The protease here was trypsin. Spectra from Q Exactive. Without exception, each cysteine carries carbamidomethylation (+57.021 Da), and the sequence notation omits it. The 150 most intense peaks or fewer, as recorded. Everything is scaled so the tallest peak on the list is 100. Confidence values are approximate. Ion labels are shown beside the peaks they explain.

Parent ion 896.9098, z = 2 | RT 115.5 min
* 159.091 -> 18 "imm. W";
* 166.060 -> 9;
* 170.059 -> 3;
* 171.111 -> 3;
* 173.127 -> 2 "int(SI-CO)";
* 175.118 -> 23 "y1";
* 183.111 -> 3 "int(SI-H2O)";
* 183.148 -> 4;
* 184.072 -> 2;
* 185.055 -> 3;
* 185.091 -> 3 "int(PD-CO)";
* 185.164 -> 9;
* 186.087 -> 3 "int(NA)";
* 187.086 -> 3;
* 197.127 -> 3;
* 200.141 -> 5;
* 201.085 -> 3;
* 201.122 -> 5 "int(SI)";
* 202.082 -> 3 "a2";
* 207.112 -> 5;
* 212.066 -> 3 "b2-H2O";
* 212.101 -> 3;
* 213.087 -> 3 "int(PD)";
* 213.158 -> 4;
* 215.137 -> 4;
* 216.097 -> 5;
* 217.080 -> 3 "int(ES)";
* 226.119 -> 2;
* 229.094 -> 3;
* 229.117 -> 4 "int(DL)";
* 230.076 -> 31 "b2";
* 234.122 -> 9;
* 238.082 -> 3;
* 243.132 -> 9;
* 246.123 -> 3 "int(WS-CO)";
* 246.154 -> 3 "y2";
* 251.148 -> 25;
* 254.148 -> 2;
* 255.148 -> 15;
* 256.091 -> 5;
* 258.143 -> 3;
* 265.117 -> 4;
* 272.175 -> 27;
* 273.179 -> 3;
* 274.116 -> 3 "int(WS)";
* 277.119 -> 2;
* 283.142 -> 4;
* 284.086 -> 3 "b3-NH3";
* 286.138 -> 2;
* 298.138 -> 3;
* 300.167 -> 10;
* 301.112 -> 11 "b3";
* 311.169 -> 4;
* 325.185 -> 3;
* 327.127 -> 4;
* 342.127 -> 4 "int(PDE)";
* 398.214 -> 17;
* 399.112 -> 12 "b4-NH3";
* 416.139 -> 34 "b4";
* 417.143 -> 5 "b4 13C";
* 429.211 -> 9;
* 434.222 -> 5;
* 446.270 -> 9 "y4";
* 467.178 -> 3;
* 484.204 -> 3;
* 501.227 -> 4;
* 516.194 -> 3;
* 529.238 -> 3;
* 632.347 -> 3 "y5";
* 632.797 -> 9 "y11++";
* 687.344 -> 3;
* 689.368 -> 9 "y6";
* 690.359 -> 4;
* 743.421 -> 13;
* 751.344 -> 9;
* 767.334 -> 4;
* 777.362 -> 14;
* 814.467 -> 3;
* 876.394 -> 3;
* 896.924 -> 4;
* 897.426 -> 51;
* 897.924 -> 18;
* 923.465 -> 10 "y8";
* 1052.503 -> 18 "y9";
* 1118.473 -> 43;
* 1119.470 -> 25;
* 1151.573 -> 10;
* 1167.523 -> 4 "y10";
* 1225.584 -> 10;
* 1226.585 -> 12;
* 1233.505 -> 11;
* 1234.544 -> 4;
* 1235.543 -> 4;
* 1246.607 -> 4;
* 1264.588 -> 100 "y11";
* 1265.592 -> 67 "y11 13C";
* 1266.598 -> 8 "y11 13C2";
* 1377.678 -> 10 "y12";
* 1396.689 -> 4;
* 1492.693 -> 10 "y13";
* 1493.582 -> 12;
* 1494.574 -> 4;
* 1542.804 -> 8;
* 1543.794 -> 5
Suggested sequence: DNADLPDESFGWSIAR [0.99]
PTMs: none
Precursor error: -0.7 ppm
Intensity explained: 45%
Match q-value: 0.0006
Order not shown by the fragments: D1-N2, S9-F10, S13-I14